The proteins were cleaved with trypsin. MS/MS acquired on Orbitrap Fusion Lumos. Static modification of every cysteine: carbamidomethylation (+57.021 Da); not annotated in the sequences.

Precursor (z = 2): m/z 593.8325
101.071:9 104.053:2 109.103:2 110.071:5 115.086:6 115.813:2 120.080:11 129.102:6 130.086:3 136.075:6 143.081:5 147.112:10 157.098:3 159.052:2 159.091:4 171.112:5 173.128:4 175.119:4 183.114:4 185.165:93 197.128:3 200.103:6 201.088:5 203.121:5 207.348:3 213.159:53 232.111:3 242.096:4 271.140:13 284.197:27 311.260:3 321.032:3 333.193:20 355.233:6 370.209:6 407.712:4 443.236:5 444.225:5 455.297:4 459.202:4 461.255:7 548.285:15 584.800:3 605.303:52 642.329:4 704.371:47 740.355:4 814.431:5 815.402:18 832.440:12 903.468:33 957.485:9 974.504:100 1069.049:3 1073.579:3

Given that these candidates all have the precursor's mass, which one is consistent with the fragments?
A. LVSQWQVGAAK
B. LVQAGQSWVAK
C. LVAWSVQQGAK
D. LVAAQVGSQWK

Which one? D, LVAAQVGSQWK.

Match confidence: confident, 99%
Fragment ions:
101.07 → Q immonium
115.09 → AA-CO internal
129.10 → y_1-H2O
130.09 → y_1-NH3
143.08 → AA internal
147.11 → y_1
157.10 → VG internal
159.09 → W immonium
171.11 → VA internal
185.17 → a_2
200.10 → AQ internal
213.16 → b_2
271.14 → AAQ internal
284.20 → b_3
333.19 → y_2
355.23 → b_4
370.21 → VAAQ internal
407.71 → y_7-H2O^2+
443.24 → y_8-H2O^2+
444.23 → y_3-NH3
459.20 → GSQW internal
461.26 → y_3
548.29 → y_4
605.30 → y_5
704.37 → y_6
814.43 → y_7-H2O
815.40 → y_7-NH3
832.44 → y_7
903.47 → y_8
957.49 → y_9-NH3
974.50 → y_9
1073.58 → y_10